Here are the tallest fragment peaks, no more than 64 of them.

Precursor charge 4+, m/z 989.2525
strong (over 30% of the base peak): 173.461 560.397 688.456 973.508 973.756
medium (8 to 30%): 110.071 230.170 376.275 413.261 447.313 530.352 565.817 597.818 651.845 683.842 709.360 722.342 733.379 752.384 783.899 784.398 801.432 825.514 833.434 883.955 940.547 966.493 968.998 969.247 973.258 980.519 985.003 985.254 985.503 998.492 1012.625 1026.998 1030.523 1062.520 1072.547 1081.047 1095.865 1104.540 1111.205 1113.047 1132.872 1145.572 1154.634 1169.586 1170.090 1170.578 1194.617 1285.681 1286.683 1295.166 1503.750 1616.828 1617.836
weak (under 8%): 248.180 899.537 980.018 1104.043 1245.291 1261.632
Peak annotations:
- prec-CH4SO++++ iso2, 973.76
- prec-CH4SO++++ iso1, 973.51
- y3, 560.40
- y4, 688.46
- prec-NH3++++ iso1, 985.25
- y2, 447.31
- y6, 940.55
- y5, 825.51
- prec-NH3++++ iso2, 985.50
- b17-NH3++, 1104.54
- b8++, 683.84
- b14++, 998.49
- b11++, 833.43
- y11, 1503.75
- b17++, 1113.05
- y8, 1154.63
- y1, 376.28
- y5++, 413.26
- prec-CH4SO++++, 973.26
- b16++, 1062.52
- tag ion, 230.17
- y9 iso1, 1286.68
- b10++ iso1, 784.40
- y9, 1285.68
- b18++ iso1, 1170.09
- y16++ iso1, 980.52
- b10++, 783.90
- prec-NH3++++, 985.00
- b6, 1194.62
- b9++, 733.38
- b4, 722.34
- immonium H, 110.07
- b6++, 597.82
- y12 iso1, 1617.84
- y11++, 752.38
- y12, 1616.83
- b12++, 883.96
- b15++, 1027.00
- b18++, 1169.59
- b17-H2O++, 1104.04
- y16++, 980.02
Peptide: (tmt)-M(ox)MVDK(tmt)DGDVTVTNDGATILSMMDVDHQIAK(tmt)
Posterior probability: 0.70
Competing matches: (tmt)-MM(ox)VDK(tmt)DGDVTVTNDGATILSMMDVDHQIAK(tmt), probability 0.25
The fragments leave the site open.
From protein: T-complex protein 1 subunit epsilon (CCT5, P48643); Residues: 60-89; Taxon: Homo sapiens; Precursor neutral mass: 3952.981 Da

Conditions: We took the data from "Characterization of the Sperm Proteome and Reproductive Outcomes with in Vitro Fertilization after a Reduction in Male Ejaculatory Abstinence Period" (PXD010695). Sample: Homo sapiens. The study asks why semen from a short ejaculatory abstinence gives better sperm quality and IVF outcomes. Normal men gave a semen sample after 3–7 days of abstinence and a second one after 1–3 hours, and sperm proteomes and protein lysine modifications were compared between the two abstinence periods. Digestion: trypsin. Data were collected with HCD fragmentation on Orbitrap Fusion.